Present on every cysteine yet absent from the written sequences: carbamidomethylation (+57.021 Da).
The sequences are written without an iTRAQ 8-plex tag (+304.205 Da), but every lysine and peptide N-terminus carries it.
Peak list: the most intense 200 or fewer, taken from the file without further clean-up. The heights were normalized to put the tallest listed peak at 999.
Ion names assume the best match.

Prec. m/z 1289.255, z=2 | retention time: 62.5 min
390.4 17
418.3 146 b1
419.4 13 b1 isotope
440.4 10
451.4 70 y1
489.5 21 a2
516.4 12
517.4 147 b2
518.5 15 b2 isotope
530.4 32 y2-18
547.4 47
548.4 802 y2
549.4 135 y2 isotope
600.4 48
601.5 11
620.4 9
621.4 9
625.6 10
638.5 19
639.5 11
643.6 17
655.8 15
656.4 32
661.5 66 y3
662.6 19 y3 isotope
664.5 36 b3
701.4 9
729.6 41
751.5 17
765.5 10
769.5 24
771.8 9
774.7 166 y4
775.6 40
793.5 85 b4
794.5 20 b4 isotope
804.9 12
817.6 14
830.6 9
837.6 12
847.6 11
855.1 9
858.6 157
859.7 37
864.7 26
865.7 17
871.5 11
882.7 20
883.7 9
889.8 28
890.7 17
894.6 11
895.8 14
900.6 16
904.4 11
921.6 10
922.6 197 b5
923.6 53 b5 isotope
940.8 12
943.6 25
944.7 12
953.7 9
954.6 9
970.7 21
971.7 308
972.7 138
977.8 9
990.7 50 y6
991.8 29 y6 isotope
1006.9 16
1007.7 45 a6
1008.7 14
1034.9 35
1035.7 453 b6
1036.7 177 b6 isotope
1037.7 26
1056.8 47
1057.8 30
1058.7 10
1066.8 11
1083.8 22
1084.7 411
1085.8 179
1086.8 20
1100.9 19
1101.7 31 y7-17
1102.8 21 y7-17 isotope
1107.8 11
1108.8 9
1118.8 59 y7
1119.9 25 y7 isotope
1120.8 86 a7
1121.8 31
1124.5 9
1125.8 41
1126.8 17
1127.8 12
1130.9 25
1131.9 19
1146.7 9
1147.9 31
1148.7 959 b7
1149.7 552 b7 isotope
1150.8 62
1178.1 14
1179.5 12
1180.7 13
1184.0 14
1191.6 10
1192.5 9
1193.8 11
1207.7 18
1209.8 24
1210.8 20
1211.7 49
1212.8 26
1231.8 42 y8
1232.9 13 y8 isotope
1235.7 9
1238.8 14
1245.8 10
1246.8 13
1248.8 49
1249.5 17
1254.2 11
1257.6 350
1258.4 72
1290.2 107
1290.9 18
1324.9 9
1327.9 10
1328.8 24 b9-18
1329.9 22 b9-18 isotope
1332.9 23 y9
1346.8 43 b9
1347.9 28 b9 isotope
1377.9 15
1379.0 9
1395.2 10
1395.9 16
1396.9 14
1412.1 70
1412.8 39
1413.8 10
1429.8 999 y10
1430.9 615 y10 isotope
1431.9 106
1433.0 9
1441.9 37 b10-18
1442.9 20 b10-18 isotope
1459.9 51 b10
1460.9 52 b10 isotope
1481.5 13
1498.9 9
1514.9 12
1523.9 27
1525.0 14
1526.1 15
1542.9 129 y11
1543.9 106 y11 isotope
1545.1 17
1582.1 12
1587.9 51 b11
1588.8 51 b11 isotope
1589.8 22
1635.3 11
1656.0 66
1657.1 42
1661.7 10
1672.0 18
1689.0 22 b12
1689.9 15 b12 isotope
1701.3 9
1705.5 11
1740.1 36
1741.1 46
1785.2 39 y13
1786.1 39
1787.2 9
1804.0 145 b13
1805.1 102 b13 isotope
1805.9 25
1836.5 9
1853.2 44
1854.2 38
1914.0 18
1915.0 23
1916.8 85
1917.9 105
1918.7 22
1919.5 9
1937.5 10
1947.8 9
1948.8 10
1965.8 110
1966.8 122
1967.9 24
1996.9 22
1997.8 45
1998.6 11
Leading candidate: LVM[Oxidation]EELLPTLQTDLLPK 99%
Modifications: oxidation on M3
Calculated monoisotopic mass: 2576.4960 Da
Backbone bonds with an ion: 16 of 16
Protein match: Protein Niban 1 (Niban1, Q9ESN0)
Neutral mass: 2576.495 Da

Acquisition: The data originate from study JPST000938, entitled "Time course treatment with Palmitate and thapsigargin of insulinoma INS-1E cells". The sample is from Rattus rattus. Experimental condition: material: INS-1E insulinoma cells; strain: INS-1E. enzyme=trypsin. How were the spectra acquired? On LTQ Orbitrap Velos, using CID. Expect fragment mass errors of up to 0.5 m/z.